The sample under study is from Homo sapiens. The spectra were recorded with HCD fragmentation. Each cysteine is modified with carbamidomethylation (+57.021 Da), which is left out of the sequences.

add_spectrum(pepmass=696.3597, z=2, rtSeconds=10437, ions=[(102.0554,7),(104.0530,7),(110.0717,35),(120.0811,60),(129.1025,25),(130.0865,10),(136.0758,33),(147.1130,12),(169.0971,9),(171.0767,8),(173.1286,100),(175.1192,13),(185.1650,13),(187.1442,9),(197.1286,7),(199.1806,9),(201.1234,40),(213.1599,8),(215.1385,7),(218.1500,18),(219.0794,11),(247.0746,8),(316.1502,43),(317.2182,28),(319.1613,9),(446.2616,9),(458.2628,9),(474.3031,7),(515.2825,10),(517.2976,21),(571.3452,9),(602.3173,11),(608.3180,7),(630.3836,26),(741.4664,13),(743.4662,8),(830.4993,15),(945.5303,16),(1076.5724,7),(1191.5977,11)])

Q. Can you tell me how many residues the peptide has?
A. Residue count: 13.

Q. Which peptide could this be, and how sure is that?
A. SLDMDSIIAEVKA
Assignment confidence: near certain

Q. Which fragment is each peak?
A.
ion	m/z
imm E	102.0554
imm M	104.0530
a2	173.1286
b2	201.1234
y2	218.1500
int. DM-CO	219.0794
int. DM	247.0746
b3	316.1502
y3	317.2182
y4	446.2616
y5	517.2976
y6	630.3836
y7	743.4662
y8	830.4993
y9	945.5303
y10	1076.5724
y11	1191.5977

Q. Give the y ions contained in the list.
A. y2, y3, y4, y5, y6, y7, y8, y9, y10 and y11.

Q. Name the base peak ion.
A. The peak at m/z 173.1286 comes from a2, that is, the first 2 residues (SL), charge 1+, minus CO.

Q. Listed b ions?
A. b2 and b3.